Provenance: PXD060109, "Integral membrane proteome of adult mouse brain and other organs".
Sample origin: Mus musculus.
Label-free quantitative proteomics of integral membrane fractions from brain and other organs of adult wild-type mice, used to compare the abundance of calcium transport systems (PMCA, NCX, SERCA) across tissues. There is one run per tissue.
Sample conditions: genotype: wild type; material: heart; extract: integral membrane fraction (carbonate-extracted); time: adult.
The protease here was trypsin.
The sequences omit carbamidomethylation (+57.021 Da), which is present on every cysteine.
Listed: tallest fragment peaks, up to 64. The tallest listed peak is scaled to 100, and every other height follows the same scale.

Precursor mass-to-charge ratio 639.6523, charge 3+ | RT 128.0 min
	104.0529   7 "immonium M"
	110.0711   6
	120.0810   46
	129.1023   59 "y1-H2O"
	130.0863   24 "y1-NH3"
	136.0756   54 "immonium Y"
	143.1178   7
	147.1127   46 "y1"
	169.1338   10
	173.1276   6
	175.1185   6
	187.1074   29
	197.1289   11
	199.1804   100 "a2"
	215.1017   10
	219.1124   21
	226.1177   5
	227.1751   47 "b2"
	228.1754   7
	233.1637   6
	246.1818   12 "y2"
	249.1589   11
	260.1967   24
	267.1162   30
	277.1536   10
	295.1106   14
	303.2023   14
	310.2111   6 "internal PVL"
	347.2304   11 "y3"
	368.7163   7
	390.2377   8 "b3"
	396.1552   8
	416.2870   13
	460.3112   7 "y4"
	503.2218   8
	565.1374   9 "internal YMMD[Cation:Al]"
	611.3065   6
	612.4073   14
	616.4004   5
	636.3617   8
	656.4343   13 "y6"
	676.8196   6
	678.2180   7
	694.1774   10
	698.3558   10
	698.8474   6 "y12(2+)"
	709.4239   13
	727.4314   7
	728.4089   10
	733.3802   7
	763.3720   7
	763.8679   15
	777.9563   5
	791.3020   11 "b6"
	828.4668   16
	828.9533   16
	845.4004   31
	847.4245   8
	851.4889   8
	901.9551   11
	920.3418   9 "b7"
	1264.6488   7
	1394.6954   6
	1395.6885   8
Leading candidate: ILYMMDEINNPVLTVK with an aluminium ion in place of three protons (+23.958 Da) (unlocalised) (strong, 90%)